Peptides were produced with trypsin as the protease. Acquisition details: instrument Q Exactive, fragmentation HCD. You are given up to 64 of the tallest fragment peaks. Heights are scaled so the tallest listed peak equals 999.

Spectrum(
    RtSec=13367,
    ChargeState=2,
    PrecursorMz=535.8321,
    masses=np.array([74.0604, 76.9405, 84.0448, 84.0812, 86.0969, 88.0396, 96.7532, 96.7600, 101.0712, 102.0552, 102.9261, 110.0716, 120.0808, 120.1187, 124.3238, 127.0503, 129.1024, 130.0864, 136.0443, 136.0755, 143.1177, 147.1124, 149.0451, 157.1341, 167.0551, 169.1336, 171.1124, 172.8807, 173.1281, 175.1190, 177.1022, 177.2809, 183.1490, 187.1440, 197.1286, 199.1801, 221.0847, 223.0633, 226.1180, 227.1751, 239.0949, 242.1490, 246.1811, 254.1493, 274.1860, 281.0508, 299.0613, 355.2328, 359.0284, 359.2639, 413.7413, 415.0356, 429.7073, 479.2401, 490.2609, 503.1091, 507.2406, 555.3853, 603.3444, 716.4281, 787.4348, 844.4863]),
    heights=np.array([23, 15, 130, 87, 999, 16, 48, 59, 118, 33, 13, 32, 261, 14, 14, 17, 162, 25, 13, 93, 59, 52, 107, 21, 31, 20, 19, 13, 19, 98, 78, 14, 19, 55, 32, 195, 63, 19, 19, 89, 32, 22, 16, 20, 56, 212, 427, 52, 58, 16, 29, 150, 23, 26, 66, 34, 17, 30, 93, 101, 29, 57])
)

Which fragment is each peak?
m/z 175.12: y1+ +R
m/z 274.19: y2+ +V
m/z 490.26: y4+ +SE
m/z 603.34: y5+ +L
m/z 716.43: y6+ +L
m/z 844.49: y7+ +Q
m/z 227.18: b2+ +IL
m/z 355.23: b3+ +Q
m/z 413.74: y7-H2O++
m/z 199.18: a2+
m/z 84.04: imm(E-H2O)
m/z 86.10: imm(L/I)
m/z 101.07: imm(Q)
m/z 102.06: imm(E)

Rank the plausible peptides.
ILQLLSEVR, 99%

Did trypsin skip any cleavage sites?
Zero.

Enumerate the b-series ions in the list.
b2 and b3.

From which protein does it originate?
Acyl-coenzyme A oxidase (TRIADDRAFT_64114, B3S2B5, Trichoplax adhaerens), residues 533 to 541.

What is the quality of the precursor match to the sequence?
The calculated m/z comes out at 535.8320, for an error of +0.1 ppm.